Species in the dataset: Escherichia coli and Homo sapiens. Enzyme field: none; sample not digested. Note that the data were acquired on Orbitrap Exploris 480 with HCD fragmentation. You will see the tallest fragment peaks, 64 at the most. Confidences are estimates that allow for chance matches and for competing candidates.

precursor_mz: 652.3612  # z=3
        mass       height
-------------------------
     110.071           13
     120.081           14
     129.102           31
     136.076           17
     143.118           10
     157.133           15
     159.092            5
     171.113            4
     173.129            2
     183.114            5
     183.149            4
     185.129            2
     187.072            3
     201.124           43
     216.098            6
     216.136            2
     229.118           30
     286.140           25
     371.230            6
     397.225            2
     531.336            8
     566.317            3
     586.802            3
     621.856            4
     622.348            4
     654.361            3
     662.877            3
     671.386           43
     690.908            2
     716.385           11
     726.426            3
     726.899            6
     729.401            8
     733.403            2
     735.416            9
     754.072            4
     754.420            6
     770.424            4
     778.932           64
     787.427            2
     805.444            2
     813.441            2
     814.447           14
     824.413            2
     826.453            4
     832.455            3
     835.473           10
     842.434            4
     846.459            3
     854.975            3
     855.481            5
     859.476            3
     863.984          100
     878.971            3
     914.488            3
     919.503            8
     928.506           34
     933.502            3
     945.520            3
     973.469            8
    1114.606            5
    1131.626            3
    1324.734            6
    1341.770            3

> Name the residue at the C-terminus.
Valine (V).

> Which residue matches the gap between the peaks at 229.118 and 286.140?
The distance between the peaks is 57.022, which fits the residue mass of glycine (G), 57.021.

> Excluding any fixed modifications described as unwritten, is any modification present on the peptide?
No.

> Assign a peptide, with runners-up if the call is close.
VEGISQPIWLVSDTRRV - 99%

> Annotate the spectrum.
int GI-CO = 143.118, immonium W = 159.092, int GI = 171.113, int EG = 187.072, a2 = 201.124, int SQ = 216.098, b2 = 229.118, b3 = 286.140, int PIW = 397.225, y4 = 531.336, y9²⁺ = 566.317, y11-NH3²⁺ = 662.877, y11²⁺ = 671.386, y12-NH3²⁺ = 726.899, y6 = 733.403, y12²⁺ = 735.416, y13-NH3²⁺ = 770.424, y13²⁺ = 778.932, y7-H2O = 814.447, y14²⁺ = 835.473, y15-H2O²⁺ = 854.975, y15-H2O²⁺ M+1 = 855.481, y15²⁺ = 863.984, b16²⁺ = 919.503, y16²⁺ = 928.506, y9-NH3 = 1114.606, y9 = 1131.626, y11-NH3 = 1324.734, y11 = 1341.770

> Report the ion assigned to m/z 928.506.
At m/z 928.506: y16²⁺, corresponding to the last 16 residues (EGISQPIWLVSDTRRV), charge 2+.